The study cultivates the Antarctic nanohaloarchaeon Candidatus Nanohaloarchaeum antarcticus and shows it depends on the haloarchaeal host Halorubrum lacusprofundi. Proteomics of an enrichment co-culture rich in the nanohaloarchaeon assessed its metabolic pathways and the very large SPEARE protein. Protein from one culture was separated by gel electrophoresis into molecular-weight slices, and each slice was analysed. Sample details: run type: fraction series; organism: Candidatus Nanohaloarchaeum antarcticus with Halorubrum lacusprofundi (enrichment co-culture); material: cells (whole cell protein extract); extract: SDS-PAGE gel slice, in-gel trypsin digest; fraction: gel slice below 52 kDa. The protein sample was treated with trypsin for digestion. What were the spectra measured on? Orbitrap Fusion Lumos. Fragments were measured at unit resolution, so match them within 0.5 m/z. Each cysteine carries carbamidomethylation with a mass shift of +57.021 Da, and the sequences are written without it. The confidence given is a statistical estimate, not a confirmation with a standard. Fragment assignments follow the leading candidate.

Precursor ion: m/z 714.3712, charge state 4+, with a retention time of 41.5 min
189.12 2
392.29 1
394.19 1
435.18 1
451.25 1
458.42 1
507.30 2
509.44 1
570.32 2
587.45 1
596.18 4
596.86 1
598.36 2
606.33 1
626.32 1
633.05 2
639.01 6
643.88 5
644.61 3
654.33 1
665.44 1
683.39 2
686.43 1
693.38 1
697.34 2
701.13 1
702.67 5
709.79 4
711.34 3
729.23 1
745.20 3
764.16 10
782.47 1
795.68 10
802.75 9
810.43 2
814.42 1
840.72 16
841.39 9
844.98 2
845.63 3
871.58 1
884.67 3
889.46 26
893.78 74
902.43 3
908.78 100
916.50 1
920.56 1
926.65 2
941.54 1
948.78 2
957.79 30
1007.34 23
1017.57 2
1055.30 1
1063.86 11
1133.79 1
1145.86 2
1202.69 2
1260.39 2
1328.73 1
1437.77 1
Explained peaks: y11++ = 643.88 | y13++ +SD = 745.20 | y14++ +T = 795.68 | y16++ +PV = 893.78 | y16+++ = 596.18 | y17++ +K = 957.79 | y17+++ = 639.01 | y18++ +V = 1007.34 | y19++ +L = 1063.86 | y20+++ +Y = 764.16 | y22+++ +DD = 840.72 | y23+++ +F = 889.46 | y24+++ +G = 908.78 | b2+ +MG = 189.12 | y16-H2O++ = 884.67 | y17-H2O++ = 948.78 | b6-H2O+ = 711.34
Peptide call: MGFDDYLVKPVTSDTLRETVEGLLR (prob. 99%)
Precursor mass error: -0.9 ppm
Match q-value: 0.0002
Neutral mass: 2853.456 Da
Residues the ladder does not order: P10-V11, S13-D14, T15-R25